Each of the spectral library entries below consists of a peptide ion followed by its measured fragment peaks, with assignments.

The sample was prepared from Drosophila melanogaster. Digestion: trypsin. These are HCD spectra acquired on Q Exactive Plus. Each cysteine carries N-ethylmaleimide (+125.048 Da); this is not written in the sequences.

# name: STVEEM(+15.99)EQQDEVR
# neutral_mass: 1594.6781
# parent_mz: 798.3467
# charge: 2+
(118.805,19)|(119.428,21)|(129.103,56)|(129.638,23)|(171.077,24) "b2-H2O+"|(189.087,33) "b2+"
(200.581,27)|(201.123,27) "int TV"|(223.844,76)|(223.854,25)|(229.119,37) "int VE"|(246.445,28)
(253.668,22)|(270.145,95) "b3-H2O+"|(274.188,42) "y2+"|(283.649,27)|(288.155,47) "b3+"|(347.463,23)
(355.070,33)|(388.116,35)|(417.196,31) "b4+"|(425.223,27)|(466.294,24)|(477.215,25)
(490.785,25)|(518.256,48) "y4+"|(587.655,24)|(613.766,27)|(646.315,64) "y5+"|(710.644,29)
(744.760,29)|(752.311,26)|(766.349,55) "prec-CH4SO++"|(774.371,54) "y6+"|(903.417,100) "y7+"|(1050.453,100) "y8+"
(1115.497,32) "y9-CH4SO+"|(1139.936,35)|(1179.492,93) "y9+"|(1308.535,81) "y10+"
Reliability: very high, 99%

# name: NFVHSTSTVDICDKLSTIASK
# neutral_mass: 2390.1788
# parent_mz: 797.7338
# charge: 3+
(169.134,16)|(175.119,39)|(186.087,54)|(199.180,22)|(201.124,27) "y4-NH3++"|(205.098,18)
(215.139,16) "int TI"|(226.119,13)|(228.135,17)|(234.124,57) "a2+"|(234.145,30) "y2+"|(237.135,15) "int VH"
(242.150,14)|(244.093,17)|(254.150,15)|(262.119,65) "b2+"|(272.173,26)|(285.157,15)
(300.172,16)|(305.183,27) "y3+"|(326.172,15)|(334.140,19)|(361.187,46) "b3+"|(425.205,21)
(447.225,15)|(498.246,33) "b4+"|(519.291,28)|(606.347,24) "y6+"|(652.352,53) "y11++"|(677.675,64) "y18+++"
(704.695,14)|(710.696,41) "y19+++"|(719.433,26) "y7+"|(728.323,15)|(763.049,16)|(777.385,14)
(778.376,13)|(791.728,26) "prec-H2O+++"|(792.063,56) "prec-NH3+++"|(837.411,17)|(847.427,18)|(856.400,16) "b8-H2O+"
(861.444,15)|(868.420,14)|(903.960,32) "y16++"|(908.460,14)|(947.477,92) "y17++"|(955.462,17) "b9-H2O+"
(962.554,28) "y9+"|(973.469,15) "b9+"|(1007.005,16) "y18-H2O++"|(1016.008,100) "y18++"|(1036.464,20)|(1055.508,16)
(1065.545,31) "y19++"|(1088.502,51) "b10+"|(1094.573,16)|(1107.541,25)|(1149.540,15)|(1190.608,33) "y10+"
(1201.590,14) "b11+"|(1292.620,31)|(1293.616,40)|(1418.726,19) "y12+"
Reliability: very high, 99%